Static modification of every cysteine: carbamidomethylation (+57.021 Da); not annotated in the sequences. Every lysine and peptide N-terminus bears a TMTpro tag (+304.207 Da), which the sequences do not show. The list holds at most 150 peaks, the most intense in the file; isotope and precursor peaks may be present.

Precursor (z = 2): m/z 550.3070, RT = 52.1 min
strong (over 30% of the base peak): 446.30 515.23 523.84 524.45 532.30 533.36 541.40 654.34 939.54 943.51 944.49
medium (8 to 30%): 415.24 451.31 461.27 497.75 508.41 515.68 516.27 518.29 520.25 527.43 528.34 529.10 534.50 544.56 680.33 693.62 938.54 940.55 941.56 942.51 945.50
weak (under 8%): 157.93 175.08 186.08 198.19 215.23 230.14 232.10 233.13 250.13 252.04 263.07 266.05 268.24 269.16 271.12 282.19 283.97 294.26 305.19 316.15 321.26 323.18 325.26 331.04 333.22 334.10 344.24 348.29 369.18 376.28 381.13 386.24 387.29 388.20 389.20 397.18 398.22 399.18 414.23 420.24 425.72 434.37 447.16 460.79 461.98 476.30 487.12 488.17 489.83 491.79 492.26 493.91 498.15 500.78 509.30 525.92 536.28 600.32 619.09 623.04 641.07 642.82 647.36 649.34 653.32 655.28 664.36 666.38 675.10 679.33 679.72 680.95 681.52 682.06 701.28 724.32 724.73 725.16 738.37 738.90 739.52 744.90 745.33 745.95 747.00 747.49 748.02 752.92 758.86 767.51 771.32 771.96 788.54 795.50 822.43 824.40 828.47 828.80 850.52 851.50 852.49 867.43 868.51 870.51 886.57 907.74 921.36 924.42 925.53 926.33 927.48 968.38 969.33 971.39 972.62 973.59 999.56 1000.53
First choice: AYDLTGR [secure]
Modified residues: only the fixed ones
Intensity explained: 24%
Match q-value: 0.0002
Residues whose order the peaks leave open: Y2-D3
Explained peaks: 175.08 -> y1, 232.10 -> y2, 333.22 -> y3, 348.29 -> a1, 376.28 -> b1, 446.30 -> y4, 447.16 -> y4 iso1, 541.40 -> prec-H2O 2+, 654.34 -> b3, 655.28 -> b3 iso1, 724.32 -> y6, 767.51 -> b4, 868.51 -> b5, 925.53 -> b6

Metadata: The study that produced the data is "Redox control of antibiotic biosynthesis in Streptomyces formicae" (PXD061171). Species of origin: Streptomyces formicae. Conditions of this sample: material: whole-cell biomass; medium: SFM agar; time: 5 days growth. Enzymatic digestion was performed using trypsin. How were the spectra acquired? On Orbitrap Eclipse, using CID. MS2 resolution: low (0.5 m/z tolerance).